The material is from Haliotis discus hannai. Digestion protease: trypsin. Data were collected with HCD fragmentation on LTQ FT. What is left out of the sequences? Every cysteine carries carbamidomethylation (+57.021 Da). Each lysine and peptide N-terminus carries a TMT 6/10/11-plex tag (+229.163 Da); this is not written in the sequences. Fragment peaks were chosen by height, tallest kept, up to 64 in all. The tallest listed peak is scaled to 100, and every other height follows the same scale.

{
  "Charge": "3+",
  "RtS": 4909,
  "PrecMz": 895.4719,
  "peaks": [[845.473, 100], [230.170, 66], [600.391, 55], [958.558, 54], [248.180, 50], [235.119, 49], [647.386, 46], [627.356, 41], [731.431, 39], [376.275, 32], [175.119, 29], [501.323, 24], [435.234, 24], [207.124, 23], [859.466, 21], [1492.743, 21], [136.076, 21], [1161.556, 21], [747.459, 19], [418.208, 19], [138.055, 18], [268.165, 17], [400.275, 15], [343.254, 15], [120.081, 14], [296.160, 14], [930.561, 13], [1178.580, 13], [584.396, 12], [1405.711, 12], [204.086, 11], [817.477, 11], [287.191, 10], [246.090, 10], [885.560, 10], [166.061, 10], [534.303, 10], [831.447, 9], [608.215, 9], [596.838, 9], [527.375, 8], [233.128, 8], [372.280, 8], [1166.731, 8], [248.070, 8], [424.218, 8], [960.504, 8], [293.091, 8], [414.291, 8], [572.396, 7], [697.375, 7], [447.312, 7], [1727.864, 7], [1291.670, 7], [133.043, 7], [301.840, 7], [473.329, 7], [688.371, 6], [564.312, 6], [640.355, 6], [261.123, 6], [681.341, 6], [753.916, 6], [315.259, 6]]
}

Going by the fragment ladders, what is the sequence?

The precursor, m/z 895.4719 with charge state 3+, has neutral mass 2683.394 Da.

Starting from water plus a proton (19.018), the y series reads from the C-terminus:
y1 175.119: +156.101 = R
y3 435.234: +260.115 = perhaps L/I + M(+15.99), or P + Y (order unknown)
y4 534.303: +99.069 = V
y5 647.386: +113.083 = L/I
y7 859.466: +212.080 = perhaps D + P (order unknown)
y8 960.504: +101.038 = T
y ion 1178.580: +218.076 = perhaps A + M(+15.99), or M + S (order unknown)
y ion 1291.670: +113.090 = L/I
y ion 1405.711: +114.041 = N
y ion 1492.743: +87.032 = S
What remains between the final y ion and the whole peptide (MH+)? 1191.66 = a gap, not read here

b series from the N-terminal end, starting value H+ (1.007):
b1 287.191: +286.184 = G with the terminal +229.16
b2 400.275: +113.084 = L/I
b3 501.323: +101.048 = T
b4 600.391: +99.068 = V
b5 731.431: +131.040 = M
b6 845.473: +114.042 = N
b7 958.558: +113.085 = L/I

Between the cleavages of b 958.558 and y 1492.743, by the precursor mass: 234.11 = perhaps A + Y, or F + S, or H + P (order unknown)

Sequence with mass gaps: GLTVMNL<234.11>SNL<218.076>T<212.080>LV<260.115>R. L stands for leucine or isoleucine, which have the same mass.

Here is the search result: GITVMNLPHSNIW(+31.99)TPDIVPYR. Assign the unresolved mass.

The gap of 234.11 is PH, calculated 234.112.
The gap of 218.076 is W(+31.99), calculated 218.069.
The gap of 212.080 is PD, calculated 212.080.
The gap of 260.115 is PY, calculated 260.116.
Its calculated mass is 2683.399 Da, and the precursor gives 2683.394.

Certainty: good
Annotated peaks:
| m/z | ion |
|---|---|
| 136.076 | Imm-Y |
| 175.119 | y1 |
| 207.124 | int. PH-CO |
| 230.170 | tag ion |
| 233.128 | int. PY-CO |
| 235.119 | int. PH |
| 246.090 | int. MN |
| 261.123 | int. PY |
| 287.191 | b1 |
| 372.280 | a2 |
| 400.275 | b2 |
| 418.208 | y3-NH3 |
| 435.234 | y3 |
| 473.329 | a3 |
| 501.323 | b3 |
| 534.303 | y4 |
| 572.396 | a4 |
| 596.838 | b9^2+ |
| 600.391 | b4 |
| 640.355 | b10^2+ |
| 647.386 | y5 |
| 688.371 | b11-H2O^2+ |
| 697.375 | b11^2+ |
| 731.431 | b5 |
| 753.916 | b12^2+ |
| 817.477 | a6 |
| 845.473 | b6 |
| 859.466 | y7 |
| 930.561 | a7 |
| 958.558 | b7 |
| 960.504 | y8 |
| 1161.556 | y9-NH3 |
| 1178.580 | y9 |
| 1291.670 | y10 |
| 1405.711 | y11 |
| 1492.743 | y12 |